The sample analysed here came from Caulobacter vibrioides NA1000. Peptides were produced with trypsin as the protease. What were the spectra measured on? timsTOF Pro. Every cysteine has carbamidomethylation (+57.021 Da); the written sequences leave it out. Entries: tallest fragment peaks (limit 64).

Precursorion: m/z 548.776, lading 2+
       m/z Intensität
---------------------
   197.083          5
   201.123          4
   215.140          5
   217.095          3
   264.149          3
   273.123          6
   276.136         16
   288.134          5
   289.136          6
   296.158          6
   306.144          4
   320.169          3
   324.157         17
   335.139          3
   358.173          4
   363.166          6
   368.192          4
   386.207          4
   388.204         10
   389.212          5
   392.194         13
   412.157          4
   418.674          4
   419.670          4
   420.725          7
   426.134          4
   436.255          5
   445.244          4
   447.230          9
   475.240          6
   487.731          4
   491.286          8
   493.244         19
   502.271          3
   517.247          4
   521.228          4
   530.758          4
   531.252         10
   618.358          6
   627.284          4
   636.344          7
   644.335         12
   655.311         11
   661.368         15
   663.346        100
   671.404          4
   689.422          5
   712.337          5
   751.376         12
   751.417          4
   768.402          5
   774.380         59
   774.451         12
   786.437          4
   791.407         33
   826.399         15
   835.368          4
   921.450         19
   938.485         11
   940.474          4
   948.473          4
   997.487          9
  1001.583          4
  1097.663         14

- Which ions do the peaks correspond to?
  {"392.194": "y3", "493.244": "y4", "663.346": "y6", "791.407": "y7", "938.485": "y8", "306.144": "b3", "475.240": "y4-H2O", "774.380": "y7-NH3", "921.450": "y8-NH3", "288.134": "b3-H2O", "276.136": "FQ internal", "363.166": "SFQ internal"}

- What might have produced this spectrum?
  #1 ASFQLGTNMK - 0.98

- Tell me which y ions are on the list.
  y3, y4, y6, y7 and y8.

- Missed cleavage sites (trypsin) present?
  There are none.